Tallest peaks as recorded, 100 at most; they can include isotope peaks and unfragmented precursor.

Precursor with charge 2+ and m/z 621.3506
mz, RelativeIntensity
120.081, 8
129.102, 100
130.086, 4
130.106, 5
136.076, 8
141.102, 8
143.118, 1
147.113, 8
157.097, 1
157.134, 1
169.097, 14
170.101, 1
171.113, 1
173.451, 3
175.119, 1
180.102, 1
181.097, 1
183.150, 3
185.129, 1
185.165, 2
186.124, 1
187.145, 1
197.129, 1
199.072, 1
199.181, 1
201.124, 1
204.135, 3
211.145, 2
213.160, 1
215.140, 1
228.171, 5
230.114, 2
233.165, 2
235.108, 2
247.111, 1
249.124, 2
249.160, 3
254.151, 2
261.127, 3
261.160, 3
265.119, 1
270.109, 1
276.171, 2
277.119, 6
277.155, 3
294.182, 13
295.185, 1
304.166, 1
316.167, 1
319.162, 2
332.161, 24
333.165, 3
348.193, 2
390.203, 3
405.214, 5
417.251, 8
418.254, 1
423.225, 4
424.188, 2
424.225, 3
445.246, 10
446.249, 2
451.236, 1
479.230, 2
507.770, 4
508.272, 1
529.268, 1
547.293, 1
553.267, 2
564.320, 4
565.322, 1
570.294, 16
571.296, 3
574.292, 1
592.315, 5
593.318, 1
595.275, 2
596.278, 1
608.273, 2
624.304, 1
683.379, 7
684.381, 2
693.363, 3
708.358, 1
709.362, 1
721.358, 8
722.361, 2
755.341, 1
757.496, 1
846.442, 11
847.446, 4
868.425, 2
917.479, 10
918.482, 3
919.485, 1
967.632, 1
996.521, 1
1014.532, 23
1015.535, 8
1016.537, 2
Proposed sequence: VKPAYIFEFK - almost certain
Chemical formula: C63H92N12O14; Precursor error: +0.8 ppm; Matched intensity: 74%; Protein's organism: Fusobacterium nucleatum; Neutral mass: 1240.687 Da; Order not fixed by the main ion series: V1-K2
Fragment annotation: 120.081 = immonium F, 129.102 = y1-H2O, 130.086 = y1-NH3, 130.106 = y1-H2O isotope, 136.076 = immonium Y, 147.113 = y1, 211.145 = b2-NH3, 228.171 = b2, 276.171 = y2-H2O, 277.155 = y2-NH3, 294.182 = y2, 295.185 = y2 isotope, 332.161 = internal-PAY, 333.165 = internal-PAY isotope, 348.193 = internal-AYI, 390.203 = internal-IFE, 405.214 = y3-H2O, 423.225 = y3, 424.188 = internal-FEF, 424.225 = internal-YIF, 445.246 = internal-PAYI, 446.249 = internal-PAYI isotope, 507.770 = y8 2+, 508.272 = y8 2+ isotope, 553.267 = y4-NH3, 570.294 = y4, 571.296 = y4 isotope, 592.315 = internal-PAYIF, 593.318 = internal-PAYIF isotope, 683.379 = y5, 684.381 = y5 isotope, 721.358 = internal-PAYIFE, 722.361 = internal-PAYIFE isotope, 846.442 = y6, 847.446 = y6 isotope, 917.479 = y7, 918.482 = y7 isotope, 919.485 = y7 2nd isotope, 996.521 = y8-H2O, 1014.532 = y8, 1015.535 = y8 isotope, 1016.537 = y8 2nd isotope

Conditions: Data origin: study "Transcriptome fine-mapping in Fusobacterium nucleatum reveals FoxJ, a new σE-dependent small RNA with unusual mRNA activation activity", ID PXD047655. Organism: Fusobacterium nucleatum subsp. nucleatum ATCC 23726. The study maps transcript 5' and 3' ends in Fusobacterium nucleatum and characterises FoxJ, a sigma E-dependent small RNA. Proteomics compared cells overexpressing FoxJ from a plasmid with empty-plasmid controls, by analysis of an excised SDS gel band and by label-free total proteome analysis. Conditions of this sample: strain: ATCC 23726; material: cells; genome: NZ_CP028109.1. Protein cleavage by trypsin. Tandem mass spectra were obtained on Orbitrap Fusion by means of HCD fragmentation.